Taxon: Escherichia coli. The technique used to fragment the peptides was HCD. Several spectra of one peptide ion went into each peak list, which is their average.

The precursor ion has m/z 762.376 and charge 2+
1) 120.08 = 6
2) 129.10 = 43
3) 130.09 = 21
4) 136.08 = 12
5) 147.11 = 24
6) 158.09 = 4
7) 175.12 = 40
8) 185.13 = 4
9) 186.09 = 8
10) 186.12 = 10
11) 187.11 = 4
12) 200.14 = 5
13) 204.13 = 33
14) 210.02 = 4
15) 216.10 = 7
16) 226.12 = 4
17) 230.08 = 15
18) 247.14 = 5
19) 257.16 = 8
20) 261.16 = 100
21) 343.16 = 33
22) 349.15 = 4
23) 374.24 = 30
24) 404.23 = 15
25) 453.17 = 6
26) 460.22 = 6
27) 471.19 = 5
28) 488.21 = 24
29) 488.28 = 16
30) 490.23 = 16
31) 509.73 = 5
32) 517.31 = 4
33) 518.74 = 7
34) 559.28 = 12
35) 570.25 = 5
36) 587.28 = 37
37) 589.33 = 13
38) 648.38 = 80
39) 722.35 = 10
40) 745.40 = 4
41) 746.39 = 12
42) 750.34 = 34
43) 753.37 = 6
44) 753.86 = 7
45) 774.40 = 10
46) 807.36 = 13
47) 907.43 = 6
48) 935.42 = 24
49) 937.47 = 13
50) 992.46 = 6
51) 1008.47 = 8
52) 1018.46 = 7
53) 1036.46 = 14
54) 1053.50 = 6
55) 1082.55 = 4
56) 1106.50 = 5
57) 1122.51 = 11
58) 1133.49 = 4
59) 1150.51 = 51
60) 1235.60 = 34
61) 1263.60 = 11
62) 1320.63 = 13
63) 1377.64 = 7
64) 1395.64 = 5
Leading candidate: RS[Formyl]SEVYGQTNIGGK
Estimated probability: 0.40
Competing matches: RSS[Formyl]EVYGQTNIGGK (prob. 0.35); [Formyl]-RSSEVYGQTNIGGK (prob. 0.25)
The peaks do not settle the modification site.
Protein match: Glycerol kinase (glpK, P0A6F3) | Position in protein: 220-233
Explained peaks, taking the likeliest candidate: 147.11 [y1], 204.13 [y2], 261.16 [y3], 374.24 [y4], 488.28 [y5], 589.33 [y6], 774.40 [y8], 937.47 [y9], 488.21 [b4], 587.28 [b5], 750.34 [b6], 807.36 [b7], 935.42 [b8], 1036.46 [b9], 518.74 [b9^2], 1150.51 [b10], 1263.60 [b11], 1320.63 [b12], 1377.64 [b13], 129.10 [y1-H2O], 130.09 [y1-NH3], 186.12 [y2-H2O], 187.11 [y2-NH3], 471.19 [b4-NH3], 570.25 [b5-NH3], 1018.46 [b9-H2O], 509.73 [b9-H2O^2], 1133.49 [b10-NH3], 460.22 [a4], 559.28 [a5], 722.35 [a6], 907.43 [a8], 1008.47 [a9], 1122.51 [a10], 1235.60 [a11], 753.37 [prec-H2O^2], 753.86 [prec-NH3^2], 158.09 [int(GQ-CO)], 186.09 [int(GQ)], 216.10 [int(TN)], 349.15 [int(YGQ)], 136.08 [Imm-Y]